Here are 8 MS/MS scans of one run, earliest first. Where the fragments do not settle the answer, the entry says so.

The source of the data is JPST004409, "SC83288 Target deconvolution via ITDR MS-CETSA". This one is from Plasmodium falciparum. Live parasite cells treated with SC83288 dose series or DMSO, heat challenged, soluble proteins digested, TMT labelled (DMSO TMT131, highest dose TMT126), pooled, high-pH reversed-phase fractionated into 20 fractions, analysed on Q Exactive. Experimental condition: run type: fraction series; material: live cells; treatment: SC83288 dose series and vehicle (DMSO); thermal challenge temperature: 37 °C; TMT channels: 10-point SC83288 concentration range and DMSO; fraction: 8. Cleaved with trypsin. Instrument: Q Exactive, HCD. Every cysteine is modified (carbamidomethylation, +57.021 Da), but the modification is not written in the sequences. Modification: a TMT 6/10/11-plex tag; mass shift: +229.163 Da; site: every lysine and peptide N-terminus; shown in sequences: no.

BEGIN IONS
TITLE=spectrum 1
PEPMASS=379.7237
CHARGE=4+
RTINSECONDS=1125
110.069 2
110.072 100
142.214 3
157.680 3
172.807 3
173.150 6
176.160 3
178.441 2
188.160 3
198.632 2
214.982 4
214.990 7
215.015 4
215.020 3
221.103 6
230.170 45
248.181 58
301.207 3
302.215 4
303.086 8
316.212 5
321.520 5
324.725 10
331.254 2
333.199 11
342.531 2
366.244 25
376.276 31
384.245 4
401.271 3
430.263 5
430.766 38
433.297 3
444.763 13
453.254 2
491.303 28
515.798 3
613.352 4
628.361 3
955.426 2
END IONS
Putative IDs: unidentified
Measured neutral mass: 1514.866 Da

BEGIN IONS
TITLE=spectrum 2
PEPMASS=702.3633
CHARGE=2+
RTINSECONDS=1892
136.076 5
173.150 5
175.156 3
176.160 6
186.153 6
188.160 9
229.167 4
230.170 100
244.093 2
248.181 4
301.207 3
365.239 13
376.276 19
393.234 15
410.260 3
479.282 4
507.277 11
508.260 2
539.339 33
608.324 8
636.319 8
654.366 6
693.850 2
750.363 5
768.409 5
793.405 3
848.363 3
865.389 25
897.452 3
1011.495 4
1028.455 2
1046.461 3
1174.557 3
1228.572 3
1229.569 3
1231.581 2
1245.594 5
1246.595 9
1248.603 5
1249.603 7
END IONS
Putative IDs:
1. YNENDYK - strong, 95%
Chemical formula: C57[13C]8H96N12[15N]2O20
Intensity explained: 76%
Bonds covered: 6 of 6
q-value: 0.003
Measured neutral mass: 1402.712 Da
Peak annotations:
376.276,y1
539.339,y2
654.366,y3
768.409,y4
897.452,y5
1011.495,y6
393.234,b1
507.277,b2
636.319,b3
750.363,b4
865.389,b5
1028.455,b6
848.363,b5-NH3
365.239,a1
479.282,a2
608.324,a3
693.850,parent-NH3 2+
244.093,internal NE
136.076,Imm-Y
230.170,tag ion

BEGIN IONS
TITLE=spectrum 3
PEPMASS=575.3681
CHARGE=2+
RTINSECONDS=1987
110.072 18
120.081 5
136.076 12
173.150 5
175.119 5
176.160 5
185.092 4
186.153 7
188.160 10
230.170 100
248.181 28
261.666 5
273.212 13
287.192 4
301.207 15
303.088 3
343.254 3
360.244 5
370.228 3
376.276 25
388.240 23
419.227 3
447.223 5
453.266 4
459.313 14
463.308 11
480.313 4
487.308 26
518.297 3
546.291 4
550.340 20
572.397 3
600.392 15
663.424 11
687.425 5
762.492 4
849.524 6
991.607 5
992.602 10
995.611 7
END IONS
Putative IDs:
1. ASVISSK - strong, 95%
Chemical formula: C45[13C]8H94N10[15N]2O15
Intensity explained: 65%
Bonds covered: 6 of 6
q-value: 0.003
Measured neutral mass: 1148.722 Da
Peak annotations:
376.276,y1
463.308,y2
550.340,y3
663.424,y4
762.492,y5
849.524,y6
301.207,b1
388.240,b2
487.308,b3
600.392,b4
687.425,b5
370.228,b2-H2O
273.212,a1
360.244,a2
459.313,a3
572.397,a4
230.170,tag ion

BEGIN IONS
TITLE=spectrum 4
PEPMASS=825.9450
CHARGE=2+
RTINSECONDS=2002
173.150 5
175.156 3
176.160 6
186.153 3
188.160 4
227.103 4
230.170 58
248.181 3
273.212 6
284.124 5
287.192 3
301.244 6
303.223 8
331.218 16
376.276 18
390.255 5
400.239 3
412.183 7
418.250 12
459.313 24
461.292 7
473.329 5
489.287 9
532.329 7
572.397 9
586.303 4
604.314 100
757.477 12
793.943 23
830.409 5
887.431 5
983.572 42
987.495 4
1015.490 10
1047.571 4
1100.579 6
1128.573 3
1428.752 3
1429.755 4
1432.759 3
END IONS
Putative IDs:
1. TSADPEGQIM(ox)K - very strong, 99%
Chemical formula: C64[13C]8H121N15[15N]2O24S
Intensity explained: 87%
Bonds covered: 9 of 10
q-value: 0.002
Measured neutral mass: 1649.875 Da
Peak annotations:
376.276,y1
1047.571,y7
331.218,b1
418.250,b2
489.287,b3
604.314,b4
830.409,b6
887.431,b7
1015.490,b8
1128.573,b9
459.313,y2-CH4SO
572.397,y3-CH4SO
757.477,y5-CH4SO
983.572,y7-CH4SO
400.239,b2-H2O
586.303,b4-H2O
303.223,a1
390.255,a2
461.292,a3
987.495,a8
1100.579,a9
793.943,parent-CH4SO 2+
227.103,internal PE
284.124,internal ADP
412.183,internal PEGQ
230.170,tag ion

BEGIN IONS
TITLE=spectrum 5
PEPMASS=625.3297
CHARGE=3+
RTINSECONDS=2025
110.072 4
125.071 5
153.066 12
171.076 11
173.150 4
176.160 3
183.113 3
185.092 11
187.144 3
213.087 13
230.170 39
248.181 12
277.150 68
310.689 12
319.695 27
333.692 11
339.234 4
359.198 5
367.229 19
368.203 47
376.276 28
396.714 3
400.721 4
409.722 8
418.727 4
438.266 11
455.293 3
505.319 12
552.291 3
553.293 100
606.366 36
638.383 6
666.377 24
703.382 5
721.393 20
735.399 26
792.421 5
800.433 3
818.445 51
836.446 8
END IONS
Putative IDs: no peptide assigned
Measured neutral mass: 1872.967 Da

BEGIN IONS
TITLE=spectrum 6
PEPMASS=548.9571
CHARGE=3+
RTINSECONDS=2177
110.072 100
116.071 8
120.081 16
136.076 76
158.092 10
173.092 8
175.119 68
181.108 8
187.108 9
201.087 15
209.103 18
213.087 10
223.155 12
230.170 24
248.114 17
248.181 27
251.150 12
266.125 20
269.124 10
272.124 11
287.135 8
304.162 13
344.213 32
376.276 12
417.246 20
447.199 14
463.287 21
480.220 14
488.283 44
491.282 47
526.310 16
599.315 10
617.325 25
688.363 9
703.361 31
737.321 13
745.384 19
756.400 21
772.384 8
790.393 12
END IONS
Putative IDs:
1. NFPDSVTETHLR - strong, 95%
Chemical formula: C69[13C]4H114N19[15N]O23
Intensity explained: 52%
Bonds covered: 7 of 11
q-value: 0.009
Measured neutral mass: 1643.849 Da
Peak annotations:
175.119,y1
526.310,y4
756.400,y6
344.213,b1
491.282,b2
703.361,b4
790.393,b5
158.092,y1-NH3
772.384,b5-H2O
463.287,a2
187.108,internal SV
213.087,internal PD
223.155,internal HL-CO
251.150,internal HL
110.072,Imm-H
120.081,Imm-F
230.170,tag ion

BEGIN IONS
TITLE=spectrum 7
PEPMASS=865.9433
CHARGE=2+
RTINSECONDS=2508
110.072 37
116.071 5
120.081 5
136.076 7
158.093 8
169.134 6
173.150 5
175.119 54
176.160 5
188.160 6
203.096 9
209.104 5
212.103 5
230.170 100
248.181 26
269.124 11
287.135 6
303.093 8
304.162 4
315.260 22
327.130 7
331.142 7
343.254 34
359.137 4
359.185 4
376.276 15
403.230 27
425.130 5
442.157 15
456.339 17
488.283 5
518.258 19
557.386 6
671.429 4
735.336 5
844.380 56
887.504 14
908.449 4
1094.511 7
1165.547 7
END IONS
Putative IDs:
1. ILTNTDPNDDVER - very strong, 99%
Chemical formula: C69[13C]4H120N19[15N]O28
Intensity explained: 67%
Bonds covered: 9 of 12
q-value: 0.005
Measured neutral mass: 1729.872 Da
Peak annotations:
175.119,y1
304.162,y2
403.230,y3
518.258,y4
844.380,y7
343.254,b1
456.339,b2
557.386,b3
671.429,b4
887.504,b6
158.093,y1-NH3
287.135,y2-NH3
315.260,a1
212.103,internal PN
327.130,internal DPN
442.157,internal DPND
230.170,tag ion

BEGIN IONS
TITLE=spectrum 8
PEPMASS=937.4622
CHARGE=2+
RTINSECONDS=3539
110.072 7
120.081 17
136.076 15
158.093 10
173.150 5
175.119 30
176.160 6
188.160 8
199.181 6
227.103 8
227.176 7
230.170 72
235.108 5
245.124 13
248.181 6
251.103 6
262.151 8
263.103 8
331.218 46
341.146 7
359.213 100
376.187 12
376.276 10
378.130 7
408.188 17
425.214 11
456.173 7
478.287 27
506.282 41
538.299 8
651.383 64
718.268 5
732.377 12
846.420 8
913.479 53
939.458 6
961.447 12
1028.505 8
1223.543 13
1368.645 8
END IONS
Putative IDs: no reliable match
Measured neutral mass: 1872.910 Da